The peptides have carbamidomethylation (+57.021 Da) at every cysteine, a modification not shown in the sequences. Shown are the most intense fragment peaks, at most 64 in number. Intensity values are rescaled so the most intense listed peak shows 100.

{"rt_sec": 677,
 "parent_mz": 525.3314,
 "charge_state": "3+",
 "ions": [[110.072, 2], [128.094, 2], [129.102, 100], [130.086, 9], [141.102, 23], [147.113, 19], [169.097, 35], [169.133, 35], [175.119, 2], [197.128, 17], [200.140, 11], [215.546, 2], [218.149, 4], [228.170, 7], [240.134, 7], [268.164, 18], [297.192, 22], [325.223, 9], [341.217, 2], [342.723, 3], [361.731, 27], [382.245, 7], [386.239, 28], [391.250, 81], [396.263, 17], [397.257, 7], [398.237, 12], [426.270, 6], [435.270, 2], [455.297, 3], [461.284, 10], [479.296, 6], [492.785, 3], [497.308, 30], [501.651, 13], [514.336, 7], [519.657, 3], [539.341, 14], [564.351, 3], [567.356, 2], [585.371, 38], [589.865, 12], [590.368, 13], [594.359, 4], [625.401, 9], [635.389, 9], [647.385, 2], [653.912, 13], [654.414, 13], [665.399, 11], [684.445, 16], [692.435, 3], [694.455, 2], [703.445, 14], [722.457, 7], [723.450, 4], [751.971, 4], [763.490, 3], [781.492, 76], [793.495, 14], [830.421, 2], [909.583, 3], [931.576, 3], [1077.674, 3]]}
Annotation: {"129.102": "y1-H2O+", "130.086": "y1-NH3+", "141.102": "a2+", "147.113": "y1+", "169.097": "b2+", "169.133": "internal-PV-CO", "197.128": "internal-PV", "200.140": "y2-H2O+", "218.149": "y2+", "228.170": "internal-VK", "240.134": "internal-PAA", "268.164": "b3+", "297.192": "internal-PAK", "325.223": "internal-PVK", "342.723": "y7++", "386.239": "y4+", "391.250": "y8++", "396.263": "b4+", "398.237": "internal-KTPA", "426.270": "internal-PVKT", "455.297": "y9++", "479.296": "b5-H2O+", "497.308": "b5+", "501.651": "y15+++", "514.336": "y5+", "519.657": "precursor-NH3+++", "539.341": "y11++", "564.351": "internal-PAKPVA", "585.371": "y6+", "589.865": "y12++", "590.368": "y12++ 13C", "594.359": "b6+", "647.385": "b7-H2O+", "653.912": "y13++", "654.414": "y13++ 13C", "665.399": "b7+", "684.445": "y7+", "703.445": "y14++", "751.971": "y15++", "781.492": "y8+", "793.495": "b8+", "909.583": "y9+", "1077.674": "y11+"}
Possible peptides:
  APVKTPAKPVAKPAAK (very high)
Modifications: none; Molecular formula: C73H128N20O18; Theoretical neutral mass: 1572.9715 Da; Mass error: +0.5 ppm; Bond coverage: 14 of 15; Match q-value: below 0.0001; Organism: Nasonia vitripennis; Observed mass: 1572.972 Da; Order taken from the database: P13-A14

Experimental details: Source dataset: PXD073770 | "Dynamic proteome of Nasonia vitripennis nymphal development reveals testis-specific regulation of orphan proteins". Biological source: Nasonia vitripennis. Protein cleavage by trypsin. The instrument in this experiment was Q Exactive HF.